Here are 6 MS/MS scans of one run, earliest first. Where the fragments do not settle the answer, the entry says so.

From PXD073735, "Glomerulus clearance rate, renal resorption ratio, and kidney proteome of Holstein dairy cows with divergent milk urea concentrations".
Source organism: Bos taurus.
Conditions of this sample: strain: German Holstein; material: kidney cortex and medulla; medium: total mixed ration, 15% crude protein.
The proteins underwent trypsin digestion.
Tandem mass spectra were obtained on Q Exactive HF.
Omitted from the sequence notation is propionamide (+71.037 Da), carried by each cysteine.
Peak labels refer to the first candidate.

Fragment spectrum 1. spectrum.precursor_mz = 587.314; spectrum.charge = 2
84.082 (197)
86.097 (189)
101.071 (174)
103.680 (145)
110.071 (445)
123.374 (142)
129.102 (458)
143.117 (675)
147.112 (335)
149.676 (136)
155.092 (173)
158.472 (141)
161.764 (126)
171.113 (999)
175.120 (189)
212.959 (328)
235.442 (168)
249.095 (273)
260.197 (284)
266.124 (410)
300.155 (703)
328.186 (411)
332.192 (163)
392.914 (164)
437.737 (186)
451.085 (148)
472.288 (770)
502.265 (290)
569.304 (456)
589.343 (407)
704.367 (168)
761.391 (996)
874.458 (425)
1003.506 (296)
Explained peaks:
  147.112 y1
  589.343 y5
  704.367 y6
  761.391 y7
  874.458 y8
  437.737 y8^2+
  1003.506 y9
  502.265 y9^2+
  171.113 b2
  300.155 b3
  129.102 y1-18
  143.117 a2
  84.082 immonium K-17
  86.097 immonium L/I
  101.071 immonium Q
Match: AVELGN(deam)GQTRK, near certain, 99%
Order not fixed by the main ion series: A1-V2, G7-R10

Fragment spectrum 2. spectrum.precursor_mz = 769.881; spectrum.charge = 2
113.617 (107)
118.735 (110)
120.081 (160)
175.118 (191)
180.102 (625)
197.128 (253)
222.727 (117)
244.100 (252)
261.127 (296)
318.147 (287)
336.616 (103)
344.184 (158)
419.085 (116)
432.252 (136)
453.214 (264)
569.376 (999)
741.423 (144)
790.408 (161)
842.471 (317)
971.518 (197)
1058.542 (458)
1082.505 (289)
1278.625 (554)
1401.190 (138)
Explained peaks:
  175.118 y1
  569.376 y5
  741.423 y7
  842.471 y8
  971.518 y9
  1058.542 y10
  1278.625 y12
  261.127 b2
  318.147 b3
  197.128 b2-64
Match: LM(ox)GYSETGDPALLR, near certain, 99%
Order not fixed by the main ion series: L1-M2, G8-D9, P10-L13

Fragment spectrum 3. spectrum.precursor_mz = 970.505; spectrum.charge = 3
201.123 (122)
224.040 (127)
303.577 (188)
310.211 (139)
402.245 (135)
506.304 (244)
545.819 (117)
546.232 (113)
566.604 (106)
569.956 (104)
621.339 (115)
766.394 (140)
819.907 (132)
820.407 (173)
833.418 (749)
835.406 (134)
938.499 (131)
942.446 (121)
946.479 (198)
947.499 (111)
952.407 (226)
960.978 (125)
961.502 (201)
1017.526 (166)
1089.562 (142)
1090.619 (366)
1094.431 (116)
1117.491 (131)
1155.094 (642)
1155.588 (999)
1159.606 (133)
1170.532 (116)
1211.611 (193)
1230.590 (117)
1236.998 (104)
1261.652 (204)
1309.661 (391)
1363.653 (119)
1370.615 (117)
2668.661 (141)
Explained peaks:
  506.304 y4
  621.339 y5
  833.418 y7
  946.479 y8
  1017.526 y9
  1159.606 y11
  1155.094 y22^2+
  1211.611 y23^2+
  1309.661 y25^2+
  310.211 internal PVL
  1155.588 y22^2+ isotope
Match: AAFPVLPNVRPGAVDEDAAALPDDIAFR as its M+2 isotope, very likely, 90%
Order not fixed by the main ion series: A1-F3, P4-V5, P7-D17, P22-D23, I25-R28

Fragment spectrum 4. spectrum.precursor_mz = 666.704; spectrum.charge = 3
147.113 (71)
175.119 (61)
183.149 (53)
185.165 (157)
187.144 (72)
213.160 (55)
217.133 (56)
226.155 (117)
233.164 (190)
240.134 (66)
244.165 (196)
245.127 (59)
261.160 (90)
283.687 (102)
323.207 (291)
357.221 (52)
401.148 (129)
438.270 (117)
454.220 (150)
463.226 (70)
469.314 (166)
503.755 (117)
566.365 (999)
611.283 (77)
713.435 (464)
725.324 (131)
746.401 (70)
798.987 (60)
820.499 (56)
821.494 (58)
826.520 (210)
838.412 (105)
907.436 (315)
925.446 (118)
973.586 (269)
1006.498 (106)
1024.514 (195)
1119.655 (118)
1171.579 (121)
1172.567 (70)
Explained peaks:
  147.113 y1
  244.165 y2
  469.314 y4
  566.365 y5
  283.687 y5^2+
  713.435 y6
  357.221 y6^2+
  826.520 y7
  973.586 y8
  798.987 y15^2+
  401.148 b3
  611.283 b5
  725.324 b7
  838.412 b8
  925.446 b9
  1024.514 b10
  1171.579 b11
  226.155 y2-18
  907.436 b9-18
  1006.498 b10-18
  217.133 internal FP-28
  233.164 internal FI-28
  245.127 internal FP
  261.160 internal FI
  323.207 internal PPK
  438.270 internal PLGGL
Match: CPEPLGGLSVFIFPPKPK as its M+1 isotope, very likely, 95%
Order not fixed by the main ion series: C1-E3, P4-L5, P15-K16

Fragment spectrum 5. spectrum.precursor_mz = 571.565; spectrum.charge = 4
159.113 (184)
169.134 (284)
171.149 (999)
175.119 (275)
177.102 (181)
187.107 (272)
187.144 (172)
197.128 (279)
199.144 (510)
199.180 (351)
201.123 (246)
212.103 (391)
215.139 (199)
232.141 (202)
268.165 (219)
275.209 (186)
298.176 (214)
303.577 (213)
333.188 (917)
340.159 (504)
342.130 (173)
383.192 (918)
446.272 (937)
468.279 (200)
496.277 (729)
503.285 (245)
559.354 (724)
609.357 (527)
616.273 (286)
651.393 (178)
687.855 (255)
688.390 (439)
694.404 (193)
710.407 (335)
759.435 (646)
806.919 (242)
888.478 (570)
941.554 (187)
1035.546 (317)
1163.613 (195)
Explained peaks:
  175.119 y1
  232.141 y2
  333.188 y3
  446.272 y4
  559.354 y5
  759.435 y7
  888.478 y8
  1035.546 y9
  1163.613 y10
  687.855 y12^2+
  199.144 b2
  171.149 a2
  169.134 internal VP-28
  187.144 internal IT-28
  197.128 internal VP
  212.103 internal PN
  215.139 internal IT
  268.165 internal PVA
  340.159 internal PNQ
  383.192 internal PVAD
  496.277 internal PVADI
  609.357 internal PVADII
  616.273 internal PNQFE
Match: VVPVADIITPNQFEAELLTGR as its M+1 isotope, near certain, 99%
Order not fixed by the main ion series: P3-T9, P10-N11, A15-E16

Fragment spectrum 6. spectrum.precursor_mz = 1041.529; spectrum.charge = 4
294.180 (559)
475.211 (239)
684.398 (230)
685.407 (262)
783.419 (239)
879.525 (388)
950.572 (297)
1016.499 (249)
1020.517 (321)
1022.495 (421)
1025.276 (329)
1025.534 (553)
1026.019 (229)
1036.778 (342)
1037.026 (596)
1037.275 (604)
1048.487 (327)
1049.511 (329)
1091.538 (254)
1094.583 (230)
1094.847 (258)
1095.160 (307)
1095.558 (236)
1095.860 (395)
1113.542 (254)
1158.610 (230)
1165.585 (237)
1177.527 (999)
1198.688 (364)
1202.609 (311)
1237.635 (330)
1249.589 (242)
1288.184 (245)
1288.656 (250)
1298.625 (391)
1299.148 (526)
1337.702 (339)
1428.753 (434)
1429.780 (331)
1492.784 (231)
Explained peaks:
  294.180 y2
  879.525 y7
  950.572 y8
  1198.688 y10
  1428.753 y12
  783.419 y13^2+
  1094.583 y19^2+
  1492.784 y27^2+
  475.211 b8^2+
  1048.487 b9
  1177.527 b10
  1113.542 b20^2+
  1298.625 b24^2+
  1094.847 b30^3+
  1202.609 b33^3+
  1036.778 prec-17^4+
  1037.026 prec-17^4+ isotope
  1037.275 prec-17^4+ 2nd isotope
Match: VM(ox)DRPGNYVEPTIVTGLDHDASIVHTETFAPILYVFK as its M+2 isotope, toss-up, 60%; VMDRP(ox)GNYVEPTIVTGLDHDASIVHTETFAPILYVFK as its M+2 isotope, long shot, 25%